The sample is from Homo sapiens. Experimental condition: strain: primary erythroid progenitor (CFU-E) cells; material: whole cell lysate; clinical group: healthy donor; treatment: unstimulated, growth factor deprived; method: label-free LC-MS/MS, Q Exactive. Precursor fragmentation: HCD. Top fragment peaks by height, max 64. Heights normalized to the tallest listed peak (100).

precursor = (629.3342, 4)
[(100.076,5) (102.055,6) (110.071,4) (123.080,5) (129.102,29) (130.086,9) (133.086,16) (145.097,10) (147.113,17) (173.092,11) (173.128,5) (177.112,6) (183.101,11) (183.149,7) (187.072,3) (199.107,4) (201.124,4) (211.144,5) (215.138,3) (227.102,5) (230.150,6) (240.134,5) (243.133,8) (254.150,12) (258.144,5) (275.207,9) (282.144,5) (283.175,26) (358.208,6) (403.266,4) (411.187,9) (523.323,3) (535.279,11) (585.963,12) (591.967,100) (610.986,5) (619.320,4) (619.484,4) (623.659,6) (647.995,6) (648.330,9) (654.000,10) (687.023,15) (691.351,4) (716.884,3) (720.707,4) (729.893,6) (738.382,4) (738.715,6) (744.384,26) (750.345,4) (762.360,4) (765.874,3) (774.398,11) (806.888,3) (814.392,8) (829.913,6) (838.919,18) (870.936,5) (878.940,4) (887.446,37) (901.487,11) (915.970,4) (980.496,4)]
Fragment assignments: 102.055 = imm. E, 129.102 = y1-18, 130.086 = y1-17, 147.113 = y1, 258.144 = y4-18^2+, 275.207 = y2, 523.323 = y8^2+, 591.967 = y14^3+, 716.884 = y11^2+, 774.398 = y12^2+, 829.913 = y13-18^2+, 838.919 = y13^2+, 878.940 = y14-17^2+, 887.446 = y14^2+
Proposed sequence: AKEGLELPEDEEEKKKQEEKK - probable
Modified residues: none
Molecular formula: C107H180N28O41
Error: +8.6 ppm
Protein: Putative heat shock protein HSP 90-alpha A5 (HSP90AA5P, Q58FG0)
Location: 230-250